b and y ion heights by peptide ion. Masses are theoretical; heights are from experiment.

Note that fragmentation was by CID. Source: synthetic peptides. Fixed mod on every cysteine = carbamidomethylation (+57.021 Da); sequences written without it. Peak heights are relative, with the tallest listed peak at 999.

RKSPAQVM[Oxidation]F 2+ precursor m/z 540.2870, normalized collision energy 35
[166.086 111] <y1>; [285.203 111] <b2>; [313.122 444] <y2>; [372.235 83] <b3>;
[384.230 278] <b7 2+>; [412.190 305] <y3>; [457.747 999] <b8 2+>; [668.384 472] <b6>;
[708.339 166] <y6>; [767.452 805] <b7>; [795.371 111] <y7>; [914.488 28] <b8>

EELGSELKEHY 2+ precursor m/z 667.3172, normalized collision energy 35
[259.092 80] <b2>; [319.140 110] <y2>; [372.177 20] <b3>; [429.198 10] <b4>;
[448.183 140] <y3>; [453.222 40] <y7 2+>; [481.733 160] <y8 2+>; [508.251 40] <b9 2+>;
[516.230 10] <b5>; [538.275 789] <y9 2+>; [576.780 999] <b10 2+>; [602.796 110] <y10 2+>;
[645.273 40] <b6>; [689.362 210] <y5>; [758.357 40] <b7>; [818.404 120] <y6>;
[886.452 20] <b8>; [905.436 120] <y7>; [962.458 380] <y8>; [1015.494 90] <b9>;
[1075.542 140] <y9>; [1152.553 30] <b10>

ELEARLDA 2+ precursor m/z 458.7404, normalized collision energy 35
[205.082 389] <y2>; [243.134 83] <b2>; [300.161 55] <b5 2+>; [318.166 194] <y3>;
[337.677 278] <y6 2+>; [372.177 28] <b3>; [394.219 28] <y7 2+>; [414.217 999] <b7 2+>;
[443.214 55] <b4>; [474.267 361] <y4>; [545.304 416] <y5>; [599.315 28] <b5>;
[674.347 278] <y6>; [712.399 28] <b6>

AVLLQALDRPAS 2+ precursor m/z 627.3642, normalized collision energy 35
[274.140 320] <y3>; [284.197 90] <b3>; [397.281 90] <b4>; [429.227 20] <y8 2+>;
[430.241 210] <y4>; [485.769 50] <y9 2+>; [490.798 170] <b9 2+>; [525.340 150] <b5>;
[539.324 60] <b10 2+>; [542.311 120] <y10 2+>; [545.268 300] <y5>; [574.843 270] <b11 2+>;
[591.846 10] <y11 2+>; [596.377 190] <b6>; [658.352 240] <y6>; [709.461 170] <b7>;
[729.389 270] <y7>; [824.488 170] <b8>; [857.448 230] <y8>; [970.532 80] <y9>;
[980.589 999] <b9>; [1083.616 40] <y10>